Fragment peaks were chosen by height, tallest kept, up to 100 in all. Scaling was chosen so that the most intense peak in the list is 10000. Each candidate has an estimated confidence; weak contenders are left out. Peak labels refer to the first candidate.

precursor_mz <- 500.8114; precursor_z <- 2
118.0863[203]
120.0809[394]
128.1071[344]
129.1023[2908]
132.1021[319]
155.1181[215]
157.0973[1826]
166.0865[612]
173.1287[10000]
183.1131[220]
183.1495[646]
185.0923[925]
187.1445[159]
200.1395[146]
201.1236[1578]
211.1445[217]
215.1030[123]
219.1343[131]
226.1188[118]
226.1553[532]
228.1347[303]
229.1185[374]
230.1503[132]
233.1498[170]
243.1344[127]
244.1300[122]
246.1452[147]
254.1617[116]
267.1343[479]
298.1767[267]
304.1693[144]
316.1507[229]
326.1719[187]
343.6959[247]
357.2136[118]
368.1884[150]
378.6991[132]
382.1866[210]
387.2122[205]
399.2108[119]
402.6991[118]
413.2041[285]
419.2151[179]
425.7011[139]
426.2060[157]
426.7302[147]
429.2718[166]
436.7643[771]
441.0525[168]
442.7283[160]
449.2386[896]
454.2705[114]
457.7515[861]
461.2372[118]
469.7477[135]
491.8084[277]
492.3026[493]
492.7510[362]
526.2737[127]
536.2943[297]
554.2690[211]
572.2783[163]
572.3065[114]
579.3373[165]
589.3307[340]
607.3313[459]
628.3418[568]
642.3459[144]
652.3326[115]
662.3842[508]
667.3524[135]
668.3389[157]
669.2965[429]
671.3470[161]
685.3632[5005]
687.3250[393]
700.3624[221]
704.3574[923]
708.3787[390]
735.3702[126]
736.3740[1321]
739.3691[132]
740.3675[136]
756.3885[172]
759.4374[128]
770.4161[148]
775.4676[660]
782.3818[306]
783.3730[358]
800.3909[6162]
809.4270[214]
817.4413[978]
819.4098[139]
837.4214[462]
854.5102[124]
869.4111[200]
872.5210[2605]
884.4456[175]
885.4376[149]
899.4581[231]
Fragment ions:
- y1 +L, 132.1021
- y2 +S, 219.1343
- y6, 662.3842
- y7 +L, 775.4676
- y8 +P, 872.5210
- y8²⁺, 436.7643
- b2 +KP, 226.1553
- y2-H2O, 201.1236
- y8-H2O, 854.5102
- precursor-H2O²⁺, 491.8084
- precursor-NH3²⁺, 492.3026
Suggested sequence: KPLSRVTSL
Est. probability: 90%
Competing matches: none
Calculated monoisotopic mass: 999.6077 Da | Share of listed intensity explained: 14% | Backbone bonds with an ion: 5 of 8 | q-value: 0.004 | Protein match: Rho guanine nucleotide exchange factor 3 (ARHGEF3, Q9NR81) | Residues: 40-48 | Observed mass: 999.608 Da

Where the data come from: In terms of species, the sample is from Homo sapiens. Experimental condition: clinical group: metastatic ovarian cancer; extract: HLA class I immunopeptidome. Undigested sample; no protease applied. Instrument and fragmentation method: Orbitrap Eclipse, HCD.